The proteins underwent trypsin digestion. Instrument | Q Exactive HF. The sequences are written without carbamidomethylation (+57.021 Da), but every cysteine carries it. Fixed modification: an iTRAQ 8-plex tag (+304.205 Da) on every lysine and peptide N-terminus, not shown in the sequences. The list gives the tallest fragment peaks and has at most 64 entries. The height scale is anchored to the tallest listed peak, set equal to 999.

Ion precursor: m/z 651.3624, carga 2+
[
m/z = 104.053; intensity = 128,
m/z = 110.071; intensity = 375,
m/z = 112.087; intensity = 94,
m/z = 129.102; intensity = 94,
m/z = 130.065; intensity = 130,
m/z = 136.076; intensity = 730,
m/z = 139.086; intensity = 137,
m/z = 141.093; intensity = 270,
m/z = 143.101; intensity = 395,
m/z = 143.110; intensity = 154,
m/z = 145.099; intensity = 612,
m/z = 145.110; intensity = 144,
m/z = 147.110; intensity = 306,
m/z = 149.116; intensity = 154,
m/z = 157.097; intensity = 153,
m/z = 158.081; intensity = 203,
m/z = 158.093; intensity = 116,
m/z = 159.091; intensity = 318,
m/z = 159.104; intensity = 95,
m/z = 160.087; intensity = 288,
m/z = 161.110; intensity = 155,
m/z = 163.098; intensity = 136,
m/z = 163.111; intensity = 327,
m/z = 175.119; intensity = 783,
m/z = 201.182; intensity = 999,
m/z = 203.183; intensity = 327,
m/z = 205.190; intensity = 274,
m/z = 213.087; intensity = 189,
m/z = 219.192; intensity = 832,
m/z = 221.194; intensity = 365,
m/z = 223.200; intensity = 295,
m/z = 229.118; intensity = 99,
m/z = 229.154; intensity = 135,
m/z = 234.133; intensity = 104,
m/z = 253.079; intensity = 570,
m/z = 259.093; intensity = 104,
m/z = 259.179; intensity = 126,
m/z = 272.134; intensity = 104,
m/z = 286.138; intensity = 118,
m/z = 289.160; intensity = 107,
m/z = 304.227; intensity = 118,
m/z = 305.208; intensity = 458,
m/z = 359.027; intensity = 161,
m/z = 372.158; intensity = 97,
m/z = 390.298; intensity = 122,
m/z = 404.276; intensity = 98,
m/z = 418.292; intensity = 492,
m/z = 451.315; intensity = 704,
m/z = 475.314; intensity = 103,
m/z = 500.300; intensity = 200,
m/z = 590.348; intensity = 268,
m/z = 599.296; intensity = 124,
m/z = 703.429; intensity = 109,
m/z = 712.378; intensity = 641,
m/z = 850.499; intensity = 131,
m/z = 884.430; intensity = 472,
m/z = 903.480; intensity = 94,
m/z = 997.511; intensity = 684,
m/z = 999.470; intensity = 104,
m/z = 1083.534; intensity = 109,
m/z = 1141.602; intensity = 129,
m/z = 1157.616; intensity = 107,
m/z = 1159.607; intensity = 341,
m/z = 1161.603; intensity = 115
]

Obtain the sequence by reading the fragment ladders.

Precursor at m/z 651.3624 and 2+, hence neutral mass 1300.710 Da.

y-ion ladder, read starting at the C-terminus, from H2O plus a proton (19.018):
y1 175.119: +156.101 = R
y2 289.160: +114.041 = N
y4 599.296: +310.136 = a gap consistent with F + Y
y5 712.378: +113.082 = L/I
y7 884.430: +172.052 = a gap consistent with D + G
What remains between the final y ion and the whole peptide (MH+)? 417.29 = L/I with the terminal +304.21

Take a proton (1.007) as the start and read the b series from the N-terminus:
b1 418.292: +417.285 = L/I with the terminal +304.21
b2 475.314: +57.022 = G
b3 590.348: +115.034 = D
b4 703.429: +113.081 = L/I
b5 850.499: +147.070 = F
Going from the last b ion to the whole peptide (MH+ minus water): 433.21 = an unassigned stretch

The complement of y 289.160 lies 163.07 from b 850.499: Y

The peptide IGDLFYNR is the match, with a theoretical mass of 1300.708 Da. Caveat: nothing in these steps tells L from I.

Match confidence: secure
Fragment matches: 175.12 = y1, 289.16 = y2, 599.30 = y4, 712.38 = y5, 884.43 = y7, 418.29 = b1, 475.31 = b2, 590.35 = b3, 703.43 = b4, 850.50 = b5, 158.09 = y1-NH3, 272.13 = y2-NH3, 390.30 = a1, 286.14 = internal GDL, 112.09 = Imm-R-NH3, 136.08 = Imm-Y